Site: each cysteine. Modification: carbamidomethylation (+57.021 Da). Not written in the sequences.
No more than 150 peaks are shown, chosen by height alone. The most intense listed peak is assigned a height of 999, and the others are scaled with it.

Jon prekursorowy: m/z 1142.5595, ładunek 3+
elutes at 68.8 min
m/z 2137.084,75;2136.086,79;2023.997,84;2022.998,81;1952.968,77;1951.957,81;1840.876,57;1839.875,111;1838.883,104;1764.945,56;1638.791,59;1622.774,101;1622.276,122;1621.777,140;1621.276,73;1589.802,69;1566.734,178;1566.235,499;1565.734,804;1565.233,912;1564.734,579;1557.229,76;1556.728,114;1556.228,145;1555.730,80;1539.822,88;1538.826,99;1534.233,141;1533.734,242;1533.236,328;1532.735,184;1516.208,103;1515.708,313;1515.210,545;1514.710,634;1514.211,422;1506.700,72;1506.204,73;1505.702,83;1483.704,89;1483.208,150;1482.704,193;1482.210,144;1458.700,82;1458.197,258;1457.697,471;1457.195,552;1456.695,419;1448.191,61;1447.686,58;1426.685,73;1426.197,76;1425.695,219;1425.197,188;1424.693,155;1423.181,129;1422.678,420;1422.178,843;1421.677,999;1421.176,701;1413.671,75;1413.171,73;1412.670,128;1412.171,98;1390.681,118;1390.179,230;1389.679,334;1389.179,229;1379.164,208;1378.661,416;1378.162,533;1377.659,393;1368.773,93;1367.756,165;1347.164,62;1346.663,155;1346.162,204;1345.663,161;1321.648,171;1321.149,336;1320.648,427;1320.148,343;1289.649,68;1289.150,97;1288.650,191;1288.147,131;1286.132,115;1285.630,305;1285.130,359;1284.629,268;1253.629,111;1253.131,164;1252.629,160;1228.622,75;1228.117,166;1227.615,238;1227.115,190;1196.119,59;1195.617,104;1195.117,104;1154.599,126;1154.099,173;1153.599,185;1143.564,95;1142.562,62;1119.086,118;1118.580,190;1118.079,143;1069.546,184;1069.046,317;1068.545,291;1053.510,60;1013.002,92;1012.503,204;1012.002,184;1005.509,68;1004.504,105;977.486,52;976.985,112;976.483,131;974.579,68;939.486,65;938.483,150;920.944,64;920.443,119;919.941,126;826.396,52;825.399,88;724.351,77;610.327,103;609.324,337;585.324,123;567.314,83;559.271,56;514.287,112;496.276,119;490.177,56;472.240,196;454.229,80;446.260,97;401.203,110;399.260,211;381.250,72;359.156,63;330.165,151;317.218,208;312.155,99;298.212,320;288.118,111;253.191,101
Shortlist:
1. ALITDASDADM[Oxidation]AVLALAENVSREDLTDYEIGK: confident
Mods: oxidation on M11 | Calculated mass: 3424.6556 Da | Precursor mass error: +0.3 ppm | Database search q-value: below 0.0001 | Protein match: ParB/RepB/Spo0J family partition protein (parB, Q7WWW7) | Measured neutral mass: 3424.657 Da | Residues the ladder does not order: A1-L2, A17-E18, N19-E23, I30-K32
Fragment ions: 288.118 internal-TDA | 298.212 b3 | 312.155 internal-ITD-18 | 317.218 y3 | 330.165 internal-ITD | 381.250 b4-18 | 399.260 b4 | 401.203 internal-ITDA | 446.260 y4 | 496.276 b5-18 | 514.287 b5 | 567.314 b6-18 | 585.324 b6 | 609.324 y5 | 610.327 y5+i | 724.351 y6 | 825.399 y7 | 826.396 y7+i | 919.941 y16(2+) | 920.443 y16(2+)+i | 920.944 y16(2+)+2i | 938.483 y8 | 939.486 y8+i | 976.483 y17(2+) | 976.985 y17(2+)+i | 977.486 y17(2+)+2i | 1012.002 y18(2+) | 1012.503 y18(2+)+i | 1013.002 y18(2+)+2i | 1053.510 y9 | 1068.545 y19(2+) | 1069.046 y19(2+)+i | 1069.546 y19(2+)+2i | 1118.079 y20(2+) | 1118.580 y20(2+)+i | 1119.086 y20(2+)+2i | 1142.562 precursor(3+) | 1153.599 y21(2+) | 1154.099 y21(2+)+i | 1154.599 y21(2+)+2i | 1195.117 y22-64(2+) | 1195.617 y22-64(2+)+i | 1196.119 y22-64(2+)+2i | 1227.115 y22(2+) | 1227.615 y22(2+)+i | 1228.117 y22(2+)+2i | 1228.622 y22(2+)+3i | 1252.629 y23-64(2+) | 1253.131 y23-64(2+)+i | 1253.629 y23-64(2+)+2i | 1284.629 y23(2+) | 1285.130 y23(2+)+i | 1285.630 y23(2+)+2i | 1286.132 y23(2+)+3i | 1288.147 y24-64(2+) | 1288.650 y24-64(2+)+i | 1289.150 y24-64(2+)+2i | 1289.649 y24-64(2+)+3i | 1320.148 y24(2+) | 1320.648 y24(2+)+i | 1321.149 y24(2+)+2i | 1321.648 y24(2+)+3i | 1345.663 y25-64(2+) | 1346.162 y25-64(2+)+i | 1346.663 y25-64(2+)+2i | 1347.164 y25-64(2+)+3i | 1377.659 y25(2+) | 1378.162 y25(2+)+i | 1378.661 y25(2+)+2i | 1379.164 y25(2+)+3i | 1389.179 y26-64(2+) | 1389.679 y26-64(2+)+i | 1390.179 y26-64(2+)+2i | 1390.681 y26-64(2+)+3i | 1412.171 y26-18(2+) | 1412.670 y26-18(2+)+i | 1413.171 y26-18(2+)+2i | 1413.671 y26-18(2+)+3i | 1421.176 y26(2+) | 1421.677 y26(2+)+i | 1422.178 y26(2+)+2i | 1422.678 y26(2+)+3i | 1424.693 y27-64(2+) | 1425.197 y27-64(2+)+i | 1425.695 y27-64(2+)+2i | 1426.197 y27-64(2+)+3i | 1447.686 y27-18(2+) | 1448.191 y27-18(2+)+i | 1456.695 y27(2+) | 1457.195 y27(2+)+i | 1457.697 y27(2+)+2i | 1458.197 y27(2+)+3i | 1482.210 y28-64(2+) | 1482.704 y28-64(2+)+i | 1483.208 y28-64(2+)+2i | 1483.704 y28-64(2+)+3i | 1514.211 y28(2+) | 1514.710 y28(2+)+i | 1515.210 y28(2+)+2i | 1515.708 y28(2+)+3i | 1532.735 y29-64(2+) | 1533.236 y29-64(2+)+i | 1533.734 y29-64(2+)+2i | 1534.233 y29-64(2+)+3i | 1555.730 y29-18(2+) | 1556.228 y29-18(2+)+i | 1556.728 y29-18(2+)+2i | 1557.229 y29-18(2+)+3i | 1564.734 y29(2+) | 1565.233 y29(2+)+i | 1565.734 y29(2+)+2i | 1566.235 y29(2+)+3i | 1621.276 y30(2+) | 1621.777 y30(2+)+i | 1622.276 y30(2+)+2i | 1622.774 y30(2+)+3i | 1638.791 y14 | 1838.883 y16 | 1839.875 y16+i | 1840.876 y16+2i | 1951.957 y17 | 1952.968 y17+i | 2022.998 y18 | 2023.997 y18+i | 2136.086 y19 | 2137.084 y19+i

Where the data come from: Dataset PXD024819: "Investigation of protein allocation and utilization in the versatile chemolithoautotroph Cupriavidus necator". Sample organism: Cupriavidus necator H16. The sample: strain: H16 (DSM 428); genome: GCA_000009285.2; material: whole cells; setting: chemostat steady state; medium: minimal medium, ammonium limitation (fructose carbon source); dilution rate: 0.20 per hour. Digestion was done with trypsin. MS/MS on Q Exactive HF, fragmentation by HCD.